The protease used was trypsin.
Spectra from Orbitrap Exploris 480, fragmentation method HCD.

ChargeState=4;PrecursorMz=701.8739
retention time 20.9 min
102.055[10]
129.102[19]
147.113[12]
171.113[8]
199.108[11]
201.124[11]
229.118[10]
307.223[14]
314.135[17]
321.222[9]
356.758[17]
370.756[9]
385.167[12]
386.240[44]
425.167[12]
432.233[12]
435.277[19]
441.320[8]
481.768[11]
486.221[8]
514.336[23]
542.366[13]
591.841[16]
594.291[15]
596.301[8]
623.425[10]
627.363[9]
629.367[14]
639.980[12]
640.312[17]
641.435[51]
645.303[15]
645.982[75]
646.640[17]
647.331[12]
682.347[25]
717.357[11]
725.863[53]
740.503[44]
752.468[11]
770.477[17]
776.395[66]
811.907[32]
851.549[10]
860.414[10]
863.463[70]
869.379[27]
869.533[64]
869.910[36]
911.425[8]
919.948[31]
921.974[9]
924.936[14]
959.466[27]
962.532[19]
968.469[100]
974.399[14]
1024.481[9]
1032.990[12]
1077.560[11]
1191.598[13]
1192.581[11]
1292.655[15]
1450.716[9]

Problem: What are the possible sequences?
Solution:
* KKALTVVEPTDATSATNDVSFDKPAAK, 0.99

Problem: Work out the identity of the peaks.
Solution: 147.11 -> y1 | 386.24 -> y4 | 514.34 -> y5 | 629.37 -> y6 | 863.46 -> y8 | 432.23 -> y8++ | 962.53 -> y9 | 481.77 -> y9++ | 1077.56 -> y10 | 1191.60 -> y11 | 596.30 -> y11++ | 1292.66 -> y12 | 682.35 -> y13++ | 1450.72 -> y14 | 725.86 -> y14++ | 811.91 -> y16++ | 919.95 -> y18++ | 968.47 -> y19++ | 645.98 -> y19+++ | 1032.99 -> y20++ | 129.10 -> b2++ | 441.32 -> b4 | 542.37 -> b5 | 641.44 -> b6 | 321.22 -> b6++ | 740.50 -> b7 | 370.76 -> b7++ | 435.28 -> b8++ | 591.84 -> b11++ | 627.36 -> b12++ | 921.97 -> b18++ | 201.12 -> y2-NH3 | 717.36 -> y14-NH3++ | 860.41 -> y17-H2O++ | 911.43 -> y18-NH3++ | 959.47 -> y19-H2O++ | 1024.48 -> y20-NH3++ | 623.43 -> b6-H2O | 171.11 -> internal PT-CO | 199.11 -> internal PT | 229.12 -> internal VE | 314.14 -> internal PTD | 486.22 -> internal PTDAT | 102.06 -> imm(E)

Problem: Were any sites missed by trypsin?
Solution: 2 (after K1 and K2).